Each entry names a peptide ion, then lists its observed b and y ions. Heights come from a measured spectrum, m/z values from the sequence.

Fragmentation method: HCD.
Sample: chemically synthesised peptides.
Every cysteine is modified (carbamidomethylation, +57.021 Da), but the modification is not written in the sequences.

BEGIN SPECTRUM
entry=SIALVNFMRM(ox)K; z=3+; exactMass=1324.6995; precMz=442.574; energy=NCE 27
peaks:
147.113 (rel. 3) y(1)+
201.123 (rel. 25) b(2)+
272.160 (rel. 4) b(3)+
421.704 (rel. 9) y(6)++
450.249 (rel. 3) y(3)+
471.238 (rel. 25) y(7)++
527.780 (rel. 16) y(8)++
563.299 (rel. 100) y(9)++
581.290 (rel. 5) y(4)+
619.841 (rel. 1) y(10)++
728.358 (rel. 6) y(5)+
842.401 (rel. 17) y(6)+
941.470 (rel. 9) y(7)+
END SPECTRUM

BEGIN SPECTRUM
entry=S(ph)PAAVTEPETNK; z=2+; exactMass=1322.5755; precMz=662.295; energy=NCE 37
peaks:
147.113 (rel. 8) y(1)+
261.156 (rel. 16) y(2)+
265.058 (rel. 19) b(2)+
336.096 (rel. 31) b(3)+
362.203 (rel. 26) y(3)+
407.133 (rel. 5) b(4)+
491.246 (rel. 8) y(4)+
588.299 (rel. 100) y(5)+
717.341 (rel. 8) y(6)+
818.389 (rel. 35) y(7)+
917.457 (rel. 23) y(8)+
988.495 (rel. 36) y(9)+
1059.532 (rel. 7) y(10)+
END SPECTRUM

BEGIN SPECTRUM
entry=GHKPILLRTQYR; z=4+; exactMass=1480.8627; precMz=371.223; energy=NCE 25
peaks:
175.119 (rel. 2) y(1)+
195.088 (rel. 11) b(2)+
267.163 (rel. 3) b(5)++
317.191 (rel. 2) y(7)+++
323.183 (rel. 4) b(3)+
323.705 (rel. 2) b(6)++
338.182 (rel. 1) y(2)+
362.198 (rel. 5) y(5)++
387.236 (rel. 5) y(9)+++
418.741 (rel. 62) y(6)++
420.235 (rel. 2) b(4)+
429.935 (rel. 5) y(10)+++
475.283 (rel. 100) y(7)++
475.621 (rel. 3) y(11)+++
531.825 (rel. 9) y(8)++
533.319 (rel. 2) b(5)+
567.289 (rel. 2) y(4)+
580.351 (rel. 9) y(9)++
END SPECTRUM

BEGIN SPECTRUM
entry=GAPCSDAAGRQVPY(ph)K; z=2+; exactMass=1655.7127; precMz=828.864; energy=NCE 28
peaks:
390.142 (rel. 3) y(2)+
487.195 (rel. 59) y(3)+
586.264 (rel. 3) y(4)+
588.208 (rel. 2) b(6)+
730.282 (rel. 1) b(8)+
764.834 (rel. 100) y(13)++
800.353 (rel. 3) y(14)++
927.445 (rel. 5) y(7)+
943.405 (rel. 2) b(10)+
998.482 (rel. 3) y(8)+
1069.519 (rel. 7) y(9)+
1071.464 (rel. 3) b(11)+
1170.532 (rel. 46) b(12)+
1184.546 (rel. 3) y(10)+
1271.578 (rel. 5) y(11)+
1431.609 (rel. 2) y(12)+
END SPECTRUM

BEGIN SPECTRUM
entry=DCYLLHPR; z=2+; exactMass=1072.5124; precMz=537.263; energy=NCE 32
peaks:
175.119 (rel. 18) y(1)+
261.661 (rel. 3) y(4)++
272.172 (rel. 91) y(2)+
276.065 (rel. 94) b(2)+
318.203 (rel. 5) y(5)++
399.735 (rel. 11) y(6)++
409.231 (rel. 77) y(3)+
439.128 (rel. 53) b(3)+
479.750 (rel. 13) y(7)++
522.315 (rel. 100) y(4)+
552.212 (rel. 21) b(4)+
635.399 (rel. 87) y(5)+
665.296 (rel. 4) b(5)+
798.462 (rel. 88) y(6)+
802.355 (rel. 5) b(6)+
END SPECTRUM